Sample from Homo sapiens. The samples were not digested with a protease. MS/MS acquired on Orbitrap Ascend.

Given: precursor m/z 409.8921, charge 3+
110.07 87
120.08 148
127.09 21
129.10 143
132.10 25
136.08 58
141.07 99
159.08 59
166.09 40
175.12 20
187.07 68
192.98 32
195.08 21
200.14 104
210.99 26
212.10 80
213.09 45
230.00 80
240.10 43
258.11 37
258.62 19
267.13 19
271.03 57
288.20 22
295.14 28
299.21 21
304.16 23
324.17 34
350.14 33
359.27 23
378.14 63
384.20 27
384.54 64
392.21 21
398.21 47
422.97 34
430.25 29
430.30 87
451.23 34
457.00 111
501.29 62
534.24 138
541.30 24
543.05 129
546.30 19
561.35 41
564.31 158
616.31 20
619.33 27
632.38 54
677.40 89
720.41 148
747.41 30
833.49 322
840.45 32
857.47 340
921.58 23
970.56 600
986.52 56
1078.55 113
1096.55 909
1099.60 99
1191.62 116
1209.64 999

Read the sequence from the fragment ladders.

The precursor ion at m/z 409.8921 carries charge 3+, so its neutral mass is 1226.654 Da.

Series: y; read from: C-terminus; start: water plus a proton (19.018):
y1 132.10: +113.08 = L/I
y2 288.20: +156.10 = R
y4 564.31: +276.11 = a gap consistent with E + F
y5 677.40: +113.09 = L/I
y6 833.49: +156.09 = R
y7 970.56: +137.07 = H
y8 1099.60: +129.04 = E
Remaining mass between the last y ion and MH+: 128.06 = Q

b series (read from the N-terminus; start 1.007, a proton):
b2 258.11: +257.10 = a gap consistent with A + W, or E + Q
b? 1096.55: +838.44 = a stretch of undetermined residues
MH+ - H2O - last b ion: 113.10 = L/I

These singly charged ions give only part of the sequence: QEHRL<276.11>RL. Read L as L or I.

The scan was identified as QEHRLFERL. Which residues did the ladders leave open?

Gap 276.11 -> FE (276.111)
Whole peptide: calculated 1226.652 Da, measured 1226.654.

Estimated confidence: very strong, 99%
Marked peaks: y1 +L = 132.10, y2 +R = 288.20, y4 +FE = 564.31, y5 +L = 677.40, y6 +R = 833.49, y7 +H = 970.56, y8 +E = 1099.60, b2 +QE = 258.11, b8 = 1096.55, y4-H2O = 546.30, y8-H2O^2 = 541.30, b2-H2O = 240.10, b3-NH3 = 378.14, b4-NH3 = 534.24, b4-H2O^2 = 267.13, b5-NH3^2 = 324.17, b8-H2O = 1078.55, imm H = 110.07, imm F = 120.08